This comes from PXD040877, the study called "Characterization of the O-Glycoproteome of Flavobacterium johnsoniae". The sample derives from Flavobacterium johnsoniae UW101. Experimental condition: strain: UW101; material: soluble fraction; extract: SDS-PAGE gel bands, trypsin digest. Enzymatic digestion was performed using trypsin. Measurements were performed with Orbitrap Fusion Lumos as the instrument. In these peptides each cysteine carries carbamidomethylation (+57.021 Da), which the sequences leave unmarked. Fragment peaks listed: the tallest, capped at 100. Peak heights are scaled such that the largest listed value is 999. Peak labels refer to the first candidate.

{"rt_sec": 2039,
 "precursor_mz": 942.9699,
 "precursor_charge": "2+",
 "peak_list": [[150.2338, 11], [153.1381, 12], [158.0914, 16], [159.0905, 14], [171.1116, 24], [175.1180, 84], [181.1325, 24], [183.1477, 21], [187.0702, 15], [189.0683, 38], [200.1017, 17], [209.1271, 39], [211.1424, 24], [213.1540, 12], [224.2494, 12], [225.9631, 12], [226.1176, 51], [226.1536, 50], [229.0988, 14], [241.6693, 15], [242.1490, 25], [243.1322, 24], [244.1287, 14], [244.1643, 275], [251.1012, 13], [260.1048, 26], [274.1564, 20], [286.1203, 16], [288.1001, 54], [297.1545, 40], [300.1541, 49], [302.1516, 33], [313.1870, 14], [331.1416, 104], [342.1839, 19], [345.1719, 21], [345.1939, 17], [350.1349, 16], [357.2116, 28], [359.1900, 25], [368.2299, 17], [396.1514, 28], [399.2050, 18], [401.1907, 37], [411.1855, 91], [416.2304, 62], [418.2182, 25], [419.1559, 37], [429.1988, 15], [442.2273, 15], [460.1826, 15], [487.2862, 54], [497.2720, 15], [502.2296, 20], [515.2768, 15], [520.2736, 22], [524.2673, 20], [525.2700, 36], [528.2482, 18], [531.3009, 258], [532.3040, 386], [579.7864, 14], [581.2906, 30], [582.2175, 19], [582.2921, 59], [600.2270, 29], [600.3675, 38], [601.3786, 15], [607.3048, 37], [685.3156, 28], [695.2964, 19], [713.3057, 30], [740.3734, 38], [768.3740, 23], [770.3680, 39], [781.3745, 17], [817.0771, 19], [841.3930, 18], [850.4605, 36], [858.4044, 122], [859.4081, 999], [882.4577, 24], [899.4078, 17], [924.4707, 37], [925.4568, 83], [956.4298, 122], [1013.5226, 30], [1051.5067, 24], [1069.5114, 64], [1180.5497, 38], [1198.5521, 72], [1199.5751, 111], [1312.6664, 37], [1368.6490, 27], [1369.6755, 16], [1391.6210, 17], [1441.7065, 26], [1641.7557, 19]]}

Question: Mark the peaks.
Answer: y2+ at 244.1643 | y10+ at 1199.5751 | b4+ at 331.1416 | y4+ at 487.2862 | y2-H2O+ at 226.1536 | y5+ at 600.3675 | y11+ at 1312.6664 | y7+ at 850.4605 | y8+ at 1013.5226 | y12+ at 1441.7065 | y3+ at 359.1900 | b15+ at 1641.7557

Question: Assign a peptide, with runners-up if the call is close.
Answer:
#1 AAMGIELGEYSYIKDPK (prob. 99%)